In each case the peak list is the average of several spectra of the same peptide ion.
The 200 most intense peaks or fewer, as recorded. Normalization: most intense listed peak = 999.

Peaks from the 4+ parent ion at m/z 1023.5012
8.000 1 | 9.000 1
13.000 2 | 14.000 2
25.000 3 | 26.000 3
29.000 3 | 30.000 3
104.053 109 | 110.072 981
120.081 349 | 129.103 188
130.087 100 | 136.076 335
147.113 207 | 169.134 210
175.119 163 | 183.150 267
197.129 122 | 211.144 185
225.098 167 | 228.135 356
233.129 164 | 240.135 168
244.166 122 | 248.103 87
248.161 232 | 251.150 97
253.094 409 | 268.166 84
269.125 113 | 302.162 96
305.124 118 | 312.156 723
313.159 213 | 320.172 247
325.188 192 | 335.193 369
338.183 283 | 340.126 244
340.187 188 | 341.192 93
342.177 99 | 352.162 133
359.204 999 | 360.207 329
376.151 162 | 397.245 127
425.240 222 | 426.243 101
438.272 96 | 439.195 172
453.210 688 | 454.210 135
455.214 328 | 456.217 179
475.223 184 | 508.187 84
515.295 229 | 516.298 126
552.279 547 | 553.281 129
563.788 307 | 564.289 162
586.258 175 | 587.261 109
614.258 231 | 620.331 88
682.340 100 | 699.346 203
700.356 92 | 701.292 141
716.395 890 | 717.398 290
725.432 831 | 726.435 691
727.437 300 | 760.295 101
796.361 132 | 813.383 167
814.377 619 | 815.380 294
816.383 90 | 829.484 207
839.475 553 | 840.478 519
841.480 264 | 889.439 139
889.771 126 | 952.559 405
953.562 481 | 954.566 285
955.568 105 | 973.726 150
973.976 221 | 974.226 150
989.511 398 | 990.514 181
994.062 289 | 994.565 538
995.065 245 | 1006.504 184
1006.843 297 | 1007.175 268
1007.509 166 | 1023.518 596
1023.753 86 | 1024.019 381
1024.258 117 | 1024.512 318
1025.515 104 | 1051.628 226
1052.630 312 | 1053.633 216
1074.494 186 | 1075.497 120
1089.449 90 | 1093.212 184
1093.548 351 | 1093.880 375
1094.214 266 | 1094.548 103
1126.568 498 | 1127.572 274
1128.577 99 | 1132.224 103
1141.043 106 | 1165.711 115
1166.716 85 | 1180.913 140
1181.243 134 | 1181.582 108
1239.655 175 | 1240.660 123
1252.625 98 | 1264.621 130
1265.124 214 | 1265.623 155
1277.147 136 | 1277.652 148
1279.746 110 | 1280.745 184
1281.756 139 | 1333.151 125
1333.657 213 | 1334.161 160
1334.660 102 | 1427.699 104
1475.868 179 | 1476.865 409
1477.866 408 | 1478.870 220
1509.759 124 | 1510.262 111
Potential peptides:
#1 ISHDVFDPYPAALHGQFDSISMFYLLHC(cam)LPGNISTK, probability 90%
Molecular formula: C188H276N46O53S2
Matched intensity: 42%
Bonds covered: 16 of 35
Order taken from the database: I1-H3, P8-Y9, P10-L13, G15-L25, P30-I33
Peak labels: 147.113 (y1); 248.161 (y2); 335.193 (y3); 716.395 (y7); 829.484 (y8); 989.511 (y9); 1126.568 (y10); 563.788 (y10++); 1239.655 (y11); 620.331 (y11++); 1264.621 (y22++); 1333.151 (y23++); 1006.504 (y27+++); 1093.212 (y29+++); 338.183 (b3); 453.210 (b4); 552.279 (b5); 699.346 (b6); 814.377 (b7); 1074.494 (b9); 129.103 (y1-H2O); 130.087 (y1-NH3); 320.172 (b3-H2O); 796.361 (b7-H2O); 1141.043 (b21-NH3++); 240.135 (internal PAA); 268.166 (internal LPG); 269.125 (internal PGN); 340.126 (internal SHD); 352.162 (internal HDV); 376.151 (internal DPY); 439.195 (internal SHDV); 104.053 (imm. M); 110.072 (imm. H); 120.081 (imm. F); 136.076 (imm. Y); 454.210 (b4 M+1); 553.281 (b5 M+1); 564.289 (y10++ M+1); 700.356 (b6 M+1); 717.398 (y7 M+1); 815.380 (b7 M+1); 816.383 (b7 M+2); 990.514 (y9 M+1); 1006.843 (y27+++ M+1); 1007.175 (y27+++ M+2); 1007.509 (y27+++ M+3); 1075.497 (b9 M+1); 1093.548 (y29+++ M+1); 1093.880 (y29+++ M+2); 1094.214 (y29+++ M+3); 1127.572 (y10 M+1); 1128.577 (y10 M+2); 1240.660 (y11 M+1); 1265.124 (y22++ M+1); 1265.623 (y22++ M+2); 1333.657 (y23++ M+1); 1334.161 (y23++ M+2); 1334.660 (y23++ M+3)

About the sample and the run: The material is from Escherichia coli. Fragmented by HCD.